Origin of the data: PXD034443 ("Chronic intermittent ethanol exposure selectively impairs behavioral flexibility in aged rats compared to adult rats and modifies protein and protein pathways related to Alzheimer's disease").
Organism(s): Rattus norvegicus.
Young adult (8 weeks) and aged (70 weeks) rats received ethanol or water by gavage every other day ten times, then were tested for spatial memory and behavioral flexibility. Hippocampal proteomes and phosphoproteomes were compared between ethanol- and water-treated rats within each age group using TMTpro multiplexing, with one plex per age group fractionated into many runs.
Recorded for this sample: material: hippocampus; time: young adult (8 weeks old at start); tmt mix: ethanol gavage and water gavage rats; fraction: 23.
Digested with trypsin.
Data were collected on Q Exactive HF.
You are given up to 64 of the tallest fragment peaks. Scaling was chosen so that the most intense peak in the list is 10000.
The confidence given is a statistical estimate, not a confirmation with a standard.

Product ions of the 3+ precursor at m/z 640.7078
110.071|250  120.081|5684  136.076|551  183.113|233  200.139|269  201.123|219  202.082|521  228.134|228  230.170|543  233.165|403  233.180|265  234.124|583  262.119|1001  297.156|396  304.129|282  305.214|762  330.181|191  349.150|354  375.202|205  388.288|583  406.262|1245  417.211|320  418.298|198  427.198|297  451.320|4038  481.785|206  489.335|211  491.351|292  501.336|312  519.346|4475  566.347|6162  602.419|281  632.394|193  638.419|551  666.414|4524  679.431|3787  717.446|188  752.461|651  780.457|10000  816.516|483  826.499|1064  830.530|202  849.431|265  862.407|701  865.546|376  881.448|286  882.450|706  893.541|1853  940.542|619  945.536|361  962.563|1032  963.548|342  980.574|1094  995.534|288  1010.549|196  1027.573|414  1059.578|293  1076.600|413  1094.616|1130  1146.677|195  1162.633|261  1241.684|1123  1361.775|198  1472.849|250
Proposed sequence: (+304.21)-TLFNLSNFLDK(+304.21)
Posterior probability: 99%
Molecular formula: C77[13C]14H144N16[15N]4O24; Calculated monoisotopic mass: 1919.1013 Da; Mass error: +0.1 ppm; Cleavages seen: 10 of 10; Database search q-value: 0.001; Observed mass: 1919.102 Da; Termini: one end was not made by the enzyme; Residues whose order the peaks leave open: none
Fragment ions:
- 780.457: b4
- 566.347: y2
- 120.081: immonium F
- 666.414: b3
- 519.346: b2
- 451.320: y1
- 679.431: y3
- 893.541: b5
- 406.262: b1
- 1094.616: b7
- 1241.684: b8
- 980.574: b6
- 826.499: y4
- 962.563: b6-H2O
- 262.119: int(FN)
- 305.214: intact tag
- 752.461: a4
- 940.542: y5
- 234.124: int(FN-CO)
- 638.419: a3
- 202.082: int(SN)
- 1027.573: y6
- 1076.600: b7-H2O
- 865.546: a5
- 349.150: int(SNF)
- 963.548: b6-NH3
- 501.336: b2-H2O
- 491.351: a2
- 200.139: int(NL-CO)
- 183.113: int(LS-H2O)
- 228.134: int(NL)
- 201.123: int(LS)
- 375.202: int(LFN)
- 1010.549: y6-NH3